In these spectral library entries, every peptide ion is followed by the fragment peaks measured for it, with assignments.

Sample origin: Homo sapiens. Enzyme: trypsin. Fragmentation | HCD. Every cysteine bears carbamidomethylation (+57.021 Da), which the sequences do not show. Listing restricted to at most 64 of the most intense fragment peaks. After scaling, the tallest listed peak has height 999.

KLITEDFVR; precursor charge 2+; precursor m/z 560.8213
111.682[16]
115.945[18]
120.081[28] <F immonium>
129.094[45]
129.103[722]
130.087[21]
132.077[118]
136.076[37]
142.123[18]
147.113[60]
155.278[17]
175.119[120] <y1>
184.071[20]
197.165[200]
198.087[24]
199.108[53]
200.140[24]
215.140[28] <IT internal>
216.098[40]
218.151[257]
224.176[97] <b2-H2O>
225.161[31] <b2-NH3>
226.082[110]
227.103[172]
242.186[58] <b2>
243.109[304]
263.103[29] <DF internal>
297.156[34]
315.165[52]
333.177[107]
337.260[56] <b3-H2O>
341.146[42]
355.271[113] <b3>
356.193[180]
362.174[34] <DFV internal>
385.070[30]
387.994[28]
411.305[27]
421.255[185] <y3>
426.198[30]
457.242[105]
480.246[246]
501.753[33]
502.250[98]
502.745[35]
508.253[31]
510.756[102]
536.281[178] <y4>
551.816[51] <precursor-H2O^2>
552.311[148] <precursor-NH3^2>
579.314[135]
583.378[29]
603.392[31]
621.885[34]
641.302[36]
658.319[100]
665.328[139] <y5>
680.359[130]
766.374[579] <y6>
777.387[55]
794.406[280]
879.459[999] <y7>
992.545[585] <y8>
How sure: fairly confident

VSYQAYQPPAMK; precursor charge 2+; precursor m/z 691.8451
119.050[15]
129.103[19] <y1-H2O>
130.087[17] <y1-NH3>
136.077[517] <Y immonium>
141.103[17]
147.045[10]
147.114[36] <y1>
159.114[15] <a2>
169.098[49] <b2-H2O>
181.098[109]
187.109[21] <b2>
195.114[19] <PP internal>
200.104[12] <QA internal>
223.108[84] <SY-CO internal>
235.109[15] <AY internal>
251.104[48] <SY internal>
258.078[12]
266.151[60] <PPA internal>
275.104[46]
278.156[43] <y2>
292.131[243] <YQ internal>
300.138[62] <PAM internal>
318.148[42]
332.163[65] <b3-H2O>
344.126[12]
346.143[19]
349.192[35] <y3>
350.174[11] <b3>
361.153[49] <SYQ-H2O internal>
363.169[71] <YQA internal>
367.198[16]
369.200[34]
377.186[48]
379.164[46] <SYQ internal>
387.169[15]
397.194[83] <PPAM internal>
415.160[14]
415.204[213]
428.238[15] <y4-H2O>
432.191[59]
446.247[127] <y4>
450.203[56] <SYQA internal>
474.215[11]
478.272[104]
507.277[11]
508.255[14]
525.289[198]
531.262[12] <b5-H2O>
543.299[999] <y5>
549.268[13] <b5>
577.335[12]
595.254[11]
653.340[64]
654.334[145] <y6-NH3>
671.368[17] <y6>
825.677[11]
834.424[128] <y7>
905.459[239] <y8>
1016.496[73] <b9-H2O>
How sure: confident